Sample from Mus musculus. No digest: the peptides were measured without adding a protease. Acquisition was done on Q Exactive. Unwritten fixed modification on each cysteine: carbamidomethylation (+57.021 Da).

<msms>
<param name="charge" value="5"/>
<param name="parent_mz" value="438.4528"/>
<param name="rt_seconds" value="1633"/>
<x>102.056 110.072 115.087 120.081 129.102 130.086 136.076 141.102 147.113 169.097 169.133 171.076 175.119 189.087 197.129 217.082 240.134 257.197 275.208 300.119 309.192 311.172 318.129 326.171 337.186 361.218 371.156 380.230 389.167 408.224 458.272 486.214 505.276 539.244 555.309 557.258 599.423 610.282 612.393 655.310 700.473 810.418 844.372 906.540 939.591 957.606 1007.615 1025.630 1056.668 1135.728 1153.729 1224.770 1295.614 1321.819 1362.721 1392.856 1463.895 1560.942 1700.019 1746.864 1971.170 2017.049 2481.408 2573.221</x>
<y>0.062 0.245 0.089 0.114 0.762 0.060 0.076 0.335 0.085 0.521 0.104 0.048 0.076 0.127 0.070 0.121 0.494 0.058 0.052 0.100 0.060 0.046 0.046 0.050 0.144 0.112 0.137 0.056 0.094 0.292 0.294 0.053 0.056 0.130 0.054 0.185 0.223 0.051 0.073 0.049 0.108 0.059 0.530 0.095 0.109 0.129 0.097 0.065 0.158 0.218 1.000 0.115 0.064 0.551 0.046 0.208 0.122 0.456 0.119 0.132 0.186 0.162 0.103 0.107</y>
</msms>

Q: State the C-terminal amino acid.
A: Lysine [K].

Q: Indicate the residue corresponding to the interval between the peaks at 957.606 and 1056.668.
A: It works out to 99.062, which fits valine (V) (residue mass 99.068).

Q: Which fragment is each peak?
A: {"Imm-E": 102.056, "y1-H2O": 129.102, "y1-NH3": 130.086, "int AP-CO": 141.102, "y1": 147.113, "int AP": 169.097, "int PV-CO": 169.133, "a2": 189.087, "int PV": 197.129, "b2": 217.082, "int APA": 240.134, "y2-H2O": 257.197, "y2": 275.208, "b3-H2O": 300.119, "int APAA": 311.172, "b3": 318.129, "int PVE": 326.171, "int PAAP": 337.186, "b4-H2O": 371.156, "b4": 389.167, "int PAAPA": 408.224, "b5": 486.214, "int PAAPAP": 505.276, "b6-H2O": 539.244, "int PVEKT": 555.309, "b6": 557.258, "y5": 599.423, "b7-H2O": 610.282, "y6": 700.473, "y8-H2O": 939.591, "y8": 957.606, "y9": 1056.668, "y10-H2O": 1135.728, "y10": 1153.729, "y11": 1224.770, "y12": 1321.819, "y13": 1392.856, "y14": 1463.895, "y15": 1560.942}

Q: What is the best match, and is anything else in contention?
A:
1. SETAPAAPAAPAPVEKTPVKKK - high

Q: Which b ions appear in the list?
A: b2, b3, b4, b5 and b6.

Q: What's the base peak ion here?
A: Ion: y10. m/z: 1153.729. Corresponds to the last 10 residues (PVEKTPVKKK), charge 1+.

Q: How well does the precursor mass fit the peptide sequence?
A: The calculated m/z equals 438.4525; accordingly, the error equals +0.6 ppm.